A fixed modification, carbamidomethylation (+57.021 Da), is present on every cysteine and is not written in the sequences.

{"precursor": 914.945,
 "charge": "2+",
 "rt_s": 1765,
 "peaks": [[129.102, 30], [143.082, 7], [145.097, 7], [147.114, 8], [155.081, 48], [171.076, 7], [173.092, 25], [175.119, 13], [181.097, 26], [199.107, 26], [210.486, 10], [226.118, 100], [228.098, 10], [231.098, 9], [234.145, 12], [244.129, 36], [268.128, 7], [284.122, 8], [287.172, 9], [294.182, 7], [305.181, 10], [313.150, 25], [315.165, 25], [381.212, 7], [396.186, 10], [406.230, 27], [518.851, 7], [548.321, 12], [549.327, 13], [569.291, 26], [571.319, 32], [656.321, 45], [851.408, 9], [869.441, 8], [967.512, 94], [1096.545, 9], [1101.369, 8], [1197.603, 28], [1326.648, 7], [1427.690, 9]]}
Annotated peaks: 147.11 (y1) | 234.15 (y2) | 305.18 (y3) | 406.23 (y4) | 569.29 (y5) | 656.32 (y6) | 967.51 (y9) | 1096.55 (y10) | 1197.60 (y11) | 1326.65 (y12) | 1427.69 (y13) | 173.09 (b2) | 244.13 (b3) | 315.17 (b4) | 129.10 (y1-H2O) | 287.17 (y3-H2O) | 155.08 (b2-H2O) | 226.12 (b3-H2O) | 145.10 (a2) | 143.08 (internal-AA) | 181.10 (internal-PT-H2O) | 199.11 (internal-PT) | 231.10 (internal-TE)
Top hit: ATAASTETEPTLSYTASK
Estimated confidence: 99%
Backbone bonds with an ion: 14 of 17
Order not fixed by the main ion series: A1-T2, P10-L12

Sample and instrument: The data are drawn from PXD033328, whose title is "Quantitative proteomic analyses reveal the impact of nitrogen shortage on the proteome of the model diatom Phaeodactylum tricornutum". The material is from Phaeodactylum tricornutum. Proteolysis: trypsin. Precursors were fragmented using HCD; instrument: Q Exactive HF.